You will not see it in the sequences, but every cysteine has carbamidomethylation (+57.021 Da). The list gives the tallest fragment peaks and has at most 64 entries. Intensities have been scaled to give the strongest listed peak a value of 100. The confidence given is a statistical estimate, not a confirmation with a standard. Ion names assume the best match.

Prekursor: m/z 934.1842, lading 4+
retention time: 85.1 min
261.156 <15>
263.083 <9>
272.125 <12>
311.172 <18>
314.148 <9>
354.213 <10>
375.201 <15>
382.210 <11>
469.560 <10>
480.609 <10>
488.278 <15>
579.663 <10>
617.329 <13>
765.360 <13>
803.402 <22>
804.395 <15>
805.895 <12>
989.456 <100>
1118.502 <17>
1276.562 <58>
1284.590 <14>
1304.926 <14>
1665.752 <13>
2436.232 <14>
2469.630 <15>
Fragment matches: y_3 (261.156), b_3 (272.125), int. PGVG (311.172), int. QGQ (314.148), y_4 (375.201), int. QPGV (382.210), y_5 (488.278), y_6 (617.329), b_7 (765.360), y_8 (803.402), y_10 (989.456), y_11 (1118.502), y_13 (1276.562)
Candidate: AEAFFQAGEGRDEQGAQGQPGVGAVGTEGEGEELNGGK (prob. 0.90)
Chemical formula: C155H237N47O61
Monoisotopic mass: 3732.6888 Da
Precursor error: +5.1 ppm
Matched intensity: 68%
From protein: Homeobox protein Rhox5 (Rhox5, P52651)
Organism: Mus musculus
Stretches of unproven order: A1-A3, F4-A7, G8-V25, G26-T27, G29-E30, G31-E32, G36-K38

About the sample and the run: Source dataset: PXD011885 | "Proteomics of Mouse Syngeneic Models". The material is from Mus musculus. Proteins were digested with trypsin. The instrument in this experiment was Q Exactive; ions were fragmented by HCD.